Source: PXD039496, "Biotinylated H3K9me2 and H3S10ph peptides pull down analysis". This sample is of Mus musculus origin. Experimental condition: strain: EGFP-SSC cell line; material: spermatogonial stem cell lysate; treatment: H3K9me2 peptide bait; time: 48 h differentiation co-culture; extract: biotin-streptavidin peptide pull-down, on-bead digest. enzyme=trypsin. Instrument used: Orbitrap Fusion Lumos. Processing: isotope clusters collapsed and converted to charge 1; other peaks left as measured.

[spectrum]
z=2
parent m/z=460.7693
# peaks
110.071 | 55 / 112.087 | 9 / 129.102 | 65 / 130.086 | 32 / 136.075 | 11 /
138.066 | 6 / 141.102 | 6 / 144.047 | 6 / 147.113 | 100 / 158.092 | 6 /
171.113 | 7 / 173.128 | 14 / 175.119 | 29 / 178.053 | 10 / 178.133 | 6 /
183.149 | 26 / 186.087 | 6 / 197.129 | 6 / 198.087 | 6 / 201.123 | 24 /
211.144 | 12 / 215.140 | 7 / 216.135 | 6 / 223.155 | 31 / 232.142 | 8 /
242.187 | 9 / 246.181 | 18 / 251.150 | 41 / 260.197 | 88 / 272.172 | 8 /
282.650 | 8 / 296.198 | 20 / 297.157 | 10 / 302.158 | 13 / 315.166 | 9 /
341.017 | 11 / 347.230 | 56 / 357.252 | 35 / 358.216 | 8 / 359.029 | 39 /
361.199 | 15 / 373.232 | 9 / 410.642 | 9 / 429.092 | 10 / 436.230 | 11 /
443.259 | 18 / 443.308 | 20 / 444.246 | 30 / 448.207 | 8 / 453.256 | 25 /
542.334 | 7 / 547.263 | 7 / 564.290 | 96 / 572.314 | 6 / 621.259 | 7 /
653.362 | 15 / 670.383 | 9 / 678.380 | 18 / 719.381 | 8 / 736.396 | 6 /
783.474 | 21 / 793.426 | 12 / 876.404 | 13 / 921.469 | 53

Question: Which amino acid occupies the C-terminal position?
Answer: Lysine (K)

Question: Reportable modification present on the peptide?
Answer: The answer is no.

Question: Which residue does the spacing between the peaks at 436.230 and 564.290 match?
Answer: With a residue mass of 128.059, glutamine (Q) matches the gap of 128.060.

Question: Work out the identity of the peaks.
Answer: y1 147.113, y2 260.197, y3 357.252, y5 542.334, y6 670.383, y7 783.474, b2 251.150, b4 436.230, b5 564.290, b5^2 282.650, y1-18 129.102, y1-17 130.086, y2-18 242.187, y6-17 653.362, b3-18 361.199, b5-17 547.263, a2 223.155, QG-28 internal 158.092, PI-28 internal 183.149, QG internal 186.087, PI internal 211.144, imm H 110.071

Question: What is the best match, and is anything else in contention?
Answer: HLQGQPIK (almost certain, 99%)

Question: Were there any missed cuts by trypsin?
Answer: No missed cleavages.

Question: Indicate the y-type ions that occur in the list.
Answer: y1, y2, y3, y5, y6 and y7.